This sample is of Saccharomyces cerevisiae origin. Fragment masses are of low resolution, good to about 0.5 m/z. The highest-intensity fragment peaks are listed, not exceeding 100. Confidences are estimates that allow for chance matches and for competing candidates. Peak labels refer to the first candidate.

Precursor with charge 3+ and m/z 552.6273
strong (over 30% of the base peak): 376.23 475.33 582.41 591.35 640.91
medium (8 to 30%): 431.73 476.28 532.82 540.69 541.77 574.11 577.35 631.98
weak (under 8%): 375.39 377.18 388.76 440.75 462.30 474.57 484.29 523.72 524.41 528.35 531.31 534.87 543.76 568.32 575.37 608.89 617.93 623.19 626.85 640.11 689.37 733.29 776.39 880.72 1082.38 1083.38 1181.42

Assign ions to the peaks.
{"y1": 376.23, "y1 iso1": 377.18, "b7-H2O^2": 431.73, "b7^2": 440.75, "y2": 475.33, "y2 iso1": 476.28, "b8^2": 484.29, "b9-H2O^2 or y8-NH3^2": 532.82, "b9^2 or y8^2": 541.77, "y3": 574.11, "b4": 575.37, "b10-H2O^2": 582.41, "b10^2": 591.35, "b11-H2O^2": 631.98, "b11^2": 640.91, "y4": 689.37, "b6": 733.29, "y5": 776.39, "b9": 1082.38, "b9 iso1": 1083.38, "b10": 1181.42}

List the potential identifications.
[+229.1629]-SNGSGTM[+15.9949]SDVVK[+229.1629] (confident)

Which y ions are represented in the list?
y1, y2, y3, y4 and y5.

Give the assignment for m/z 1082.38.
The annotation at m/z 1082.38 is b9, which stands for the first 9 residues (SNGSGTMSD), charge 1+.

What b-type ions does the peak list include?
b4, b6, b7, b8, b9, b10 and b11.

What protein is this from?
Cerevisin (PRB1, P09232), residues 386 to 397.